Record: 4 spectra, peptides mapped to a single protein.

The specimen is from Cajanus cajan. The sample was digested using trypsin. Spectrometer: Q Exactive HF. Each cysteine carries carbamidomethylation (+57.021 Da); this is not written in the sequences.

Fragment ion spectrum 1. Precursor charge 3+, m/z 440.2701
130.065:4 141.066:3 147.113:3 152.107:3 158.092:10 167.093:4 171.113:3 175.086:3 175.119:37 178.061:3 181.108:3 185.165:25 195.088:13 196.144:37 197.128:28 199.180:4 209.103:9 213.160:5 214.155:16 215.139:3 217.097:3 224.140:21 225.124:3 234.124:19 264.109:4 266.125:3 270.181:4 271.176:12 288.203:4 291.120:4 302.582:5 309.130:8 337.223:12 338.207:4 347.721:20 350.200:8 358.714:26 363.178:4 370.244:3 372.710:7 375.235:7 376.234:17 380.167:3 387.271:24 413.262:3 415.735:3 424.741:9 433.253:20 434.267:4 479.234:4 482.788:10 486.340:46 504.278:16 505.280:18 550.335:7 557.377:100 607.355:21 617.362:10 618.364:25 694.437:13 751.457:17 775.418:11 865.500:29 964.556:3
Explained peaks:
ion	m/z
y1 +R	175.119
y2 +I	288.203
y3 +V	387.271
y4 +V	486.340
y5 +A	557.377
y6 +H	694.437
y6 2+	347.721
y7 +G	751.457
y7 2+	376.234
y8 +N	865.500
y8 2+	433.253
y9 2+ +V	482.788
y1-NH3	158.092
y2-NH3	271.176
y3-NH3	370.244
y8-NH3 2+	424.741
b2-H2O	224.140
b2-NH3	225.124
b3-H2O	337.223
b3-NH3	338.207
b5-H2O	550.335
b6-H2O	607.355
b7-H2O 2+	372.710
a2	214.155
prec-H2O 3+	434.267
internal GH-CO	167.093
internal AV	171.113
internal HA-CO	181.108
internal LV-CO	185.165
internal GH	195.088
internal HA	209.103
internal LV	213.160
internal GHA	266.125
internal AVV	270.181
internal NGH	309.130
internal NGHA	380.167
Sequence: QLLVNGHAVVIR (0.99)

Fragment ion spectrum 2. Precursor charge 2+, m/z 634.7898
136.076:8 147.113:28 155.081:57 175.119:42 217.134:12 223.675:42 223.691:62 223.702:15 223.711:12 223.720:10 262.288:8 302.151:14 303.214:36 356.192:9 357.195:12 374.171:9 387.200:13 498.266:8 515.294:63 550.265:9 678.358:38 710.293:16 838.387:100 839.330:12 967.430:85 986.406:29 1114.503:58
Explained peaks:
ion	m/z
y1 +K	147.113
y2 +R	303.214
y4 +PD	515.294
y5 +Y	678.358
y6 +C	838.387
y7 +E	967.430
y8 +F	1114.503
b2 +GP	155.081
b3 +F	302.151
y4-NH3	498.266
internal PFE	374.171
Y immonium	136.076
Sequence: GPFECYPDRK (0.99)

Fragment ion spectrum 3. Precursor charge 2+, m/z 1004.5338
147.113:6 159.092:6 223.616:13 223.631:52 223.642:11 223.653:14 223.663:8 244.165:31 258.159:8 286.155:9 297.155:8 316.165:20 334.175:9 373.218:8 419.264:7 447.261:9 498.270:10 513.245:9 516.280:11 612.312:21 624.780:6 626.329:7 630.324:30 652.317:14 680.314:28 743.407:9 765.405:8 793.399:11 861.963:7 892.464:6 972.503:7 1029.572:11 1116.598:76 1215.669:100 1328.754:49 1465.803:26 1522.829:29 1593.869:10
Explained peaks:
ion	m/z
y3 +PTR	373.218
y9	1029.572
y10 +S	1116.598
y11 +V	1215.669
y12 +I	1328.754
y13 +H	1465.803
y14 +G	1522.829
y15 +A	1593.869
y16 2+ +E	861.963
b2 +WV	286.155
b6	680.314
b7 +I	793.399
b8 +V	892.464
a2	258.159
a6	652.317
a7	765.405
W immonium	159.092
Sequence: WVEAGHIVSSTQVQLPTR (0.99)

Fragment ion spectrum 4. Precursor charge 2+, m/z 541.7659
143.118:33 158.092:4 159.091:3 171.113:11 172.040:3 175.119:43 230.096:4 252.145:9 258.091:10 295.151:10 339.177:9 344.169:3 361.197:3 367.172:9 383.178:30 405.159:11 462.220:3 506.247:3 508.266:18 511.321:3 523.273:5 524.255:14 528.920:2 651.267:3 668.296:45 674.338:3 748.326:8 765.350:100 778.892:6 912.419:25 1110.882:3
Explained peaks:
ion	m/z
y1 +R	175.119
y2 +W	361.197
y3 +F	508.266
y4 +C	668.296
y5 +P	765.350
y5 2+	383.178
y6 +F	912.419
b2 +GI	171.113
y1-NH3	158.092
y2-NH3	344.169
y4-NH3	651.267
y5-NH3	748.326
a2	143.118
internal PC-CO	230.096
internal PC	258.091
internal FPC	405.159
W immonium	159.091
Sequence: GIFPCFWR (0.99)

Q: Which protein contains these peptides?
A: beta-galactosidase (KK1_029234, A0A151S2J1).

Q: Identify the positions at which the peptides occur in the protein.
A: QLLVNGHAVVIR (402-413), WVEAGHIVSSTQVQLPTR (767-784), GIFPCFWR (841-848), GPFECYPDRK (969-978).

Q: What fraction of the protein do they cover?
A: 4% of the protein: 48 of 1118 residues.